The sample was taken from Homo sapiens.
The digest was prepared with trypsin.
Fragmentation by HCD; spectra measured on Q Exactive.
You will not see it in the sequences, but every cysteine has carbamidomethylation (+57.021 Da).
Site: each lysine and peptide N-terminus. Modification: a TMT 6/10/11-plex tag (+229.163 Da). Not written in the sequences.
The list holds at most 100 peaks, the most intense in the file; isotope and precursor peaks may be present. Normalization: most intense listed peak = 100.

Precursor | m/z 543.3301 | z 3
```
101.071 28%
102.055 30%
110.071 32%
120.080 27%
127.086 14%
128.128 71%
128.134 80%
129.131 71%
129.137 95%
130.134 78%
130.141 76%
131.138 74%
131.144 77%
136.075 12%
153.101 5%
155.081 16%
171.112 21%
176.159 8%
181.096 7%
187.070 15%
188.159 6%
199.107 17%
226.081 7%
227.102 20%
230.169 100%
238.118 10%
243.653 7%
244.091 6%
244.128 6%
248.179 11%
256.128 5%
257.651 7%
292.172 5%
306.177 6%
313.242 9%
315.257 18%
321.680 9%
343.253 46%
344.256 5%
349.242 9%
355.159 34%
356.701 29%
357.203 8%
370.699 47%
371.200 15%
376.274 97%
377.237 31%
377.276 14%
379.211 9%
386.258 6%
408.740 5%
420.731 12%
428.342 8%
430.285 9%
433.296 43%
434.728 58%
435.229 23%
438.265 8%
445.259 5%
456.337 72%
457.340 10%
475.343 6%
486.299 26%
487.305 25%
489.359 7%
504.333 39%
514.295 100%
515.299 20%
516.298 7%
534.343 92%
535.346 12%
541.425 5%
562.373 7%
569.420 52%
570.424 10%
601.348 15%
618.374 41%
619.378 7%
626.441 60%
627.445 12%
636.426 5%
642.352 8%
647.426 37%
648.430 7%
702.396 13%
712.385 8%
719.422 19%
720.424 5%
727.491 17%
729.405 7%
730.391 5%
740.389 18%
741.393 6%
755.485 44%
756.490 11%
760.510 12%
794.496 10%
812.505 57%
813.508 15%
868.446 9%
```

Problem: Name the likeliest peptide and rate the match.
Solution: ILLGEGPTNQK (prob. 99%)

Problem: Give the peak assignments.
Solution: 101.071 Q immonium; 102.055 E immonium; 128.128 reporter; 128.134 reporter; 129.131 reporter; 129.137 reporter; 130.134 reporter; 130.141 reporter; 131.138 reporter; 131.144 reporter; 226.081 int. GEG-H2O; 230.169 cleaved tag; 238.118 int. GPT-H2O; 244.091 int. GEG; 256.128 int. GPT; 315.257 a1+; 343.253 b1+; 344.256 b1+ 13C; 376.274 y1+; 377.276 y1+ 13C; 408.740 y5++; 428.342 a2+; 456.337 b2+; 457.340 b2+ 13C; 504.333 y2+; 541.425 a3+; 569.420 b3+; 570.424 b3+ 13C; 601.348 y3-NH3+; 618.374 y3+; 619.378 y3+ 13C; 626.441 b4+; 627.445 b4+ 13C; 702.396 y4-NH3+; 719.422 y4+; 720.424 y4+ 13C; 727.491 a5+; 755.485 b5+; 756.490 b5+ 13C; 794.496 b6-H2O+; 812.505 b6+; 813.508 b6+ 13C